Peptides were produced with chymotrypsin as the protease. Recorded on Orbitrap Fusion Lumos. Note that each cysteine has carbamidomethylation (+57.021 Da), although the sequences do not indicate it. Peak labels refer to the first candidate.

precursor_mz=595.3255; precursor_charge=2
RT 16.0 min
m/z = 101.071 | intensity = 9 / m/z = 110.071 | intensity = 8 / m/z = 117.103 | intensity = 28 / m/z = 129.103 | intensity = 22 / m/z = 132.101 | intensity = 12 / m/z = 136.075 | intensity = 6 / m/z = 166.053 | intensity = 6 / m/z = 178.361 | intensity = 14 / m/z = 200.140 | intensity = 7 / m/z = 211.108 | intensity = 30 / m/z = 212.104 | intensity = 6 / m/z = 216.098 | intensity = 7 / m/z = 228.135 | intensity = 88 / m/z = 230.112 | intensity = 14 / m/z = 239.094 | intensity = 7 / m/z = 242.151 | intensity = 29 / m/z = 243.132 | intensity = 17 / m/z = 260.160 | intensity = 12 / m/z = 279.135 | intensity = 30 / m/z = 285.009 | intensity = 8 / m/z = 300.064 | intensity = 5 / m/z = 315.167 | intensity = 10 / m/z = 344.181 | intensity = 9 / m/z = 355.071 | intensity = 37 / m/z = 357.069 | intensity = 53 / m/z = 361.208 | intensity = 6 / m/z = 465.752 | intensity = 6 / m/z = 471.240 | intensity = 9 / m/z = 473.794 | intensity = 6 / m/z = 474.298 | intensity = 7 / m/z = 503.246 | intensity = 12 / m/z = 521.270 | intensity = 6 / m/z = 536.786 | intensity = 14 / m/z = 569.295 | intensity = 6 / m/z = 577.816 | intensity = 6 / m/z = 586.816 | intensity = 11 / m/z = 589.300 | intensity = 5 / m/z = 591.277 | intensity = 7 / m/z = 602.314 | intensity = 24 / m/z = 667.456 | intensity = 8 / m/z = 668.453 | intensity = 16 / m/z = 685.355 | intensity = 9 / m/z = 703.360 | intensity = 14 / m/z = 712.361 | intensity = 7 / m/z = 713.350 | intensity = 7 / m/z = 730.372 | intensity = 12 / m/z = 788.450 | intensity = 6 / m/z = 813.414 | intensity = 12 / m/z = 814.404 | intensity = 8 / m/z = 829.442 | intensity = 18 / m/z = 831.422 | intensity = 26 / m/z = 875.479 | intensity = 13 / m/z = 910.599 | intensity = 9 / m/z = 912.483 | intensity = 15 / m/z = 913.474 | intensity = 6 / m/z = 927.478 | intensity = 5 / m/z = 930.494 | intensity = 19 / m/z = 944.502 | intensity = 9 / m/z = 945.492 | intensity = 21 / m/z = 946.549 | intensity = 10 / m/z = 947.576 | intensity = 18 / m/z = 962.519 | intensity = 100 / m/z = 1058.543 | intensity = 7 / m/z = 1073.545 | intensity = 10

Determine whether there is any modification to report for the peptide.
None.

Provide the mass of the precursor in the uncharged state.
Neutral mass: 1188.636 Da; formula: (m/z − 1.00728) × 2.

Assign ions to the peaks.
132.101 -> y1, 260.160 -> y2, 361.208 -> y3, 788.450 -> y7, 875.479 -> y8, 962.519 -> y9, 228.135 -> b2, 315.167 -> b3, 730.372 -> b7, 829.442 -> b8, 930.494 -> b9, 465.752 -> b9 2+, 1058.543 -> b10, 242.151 -> y2-H2O, 243.132 -> y2-NH3, 344.181 -> y3-NH3, 944.502 -> y9-H2O, 945.492 -> y9-NH3, 1073.545 -> y10-NH3, 536.786 -> y10-H2O 2+, 211.108 -> b2-NH3, 712.361 -> b7-H2O, 713.350 -> b7-NH3, 912.483 -> b9-H2O, 913.474 -> b9-NH3, 521.270 -> b10-NH3 2+, 200.140 -> a2, 586.816 -> precursor-NH3 2+, 212.104 -> TQ-H2O internal, 216.098 -> QS internal, 230.112 -> TQ internal, 101.071 -> imm(Q)

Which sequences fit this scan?
- VQSSAKEVTQL 99%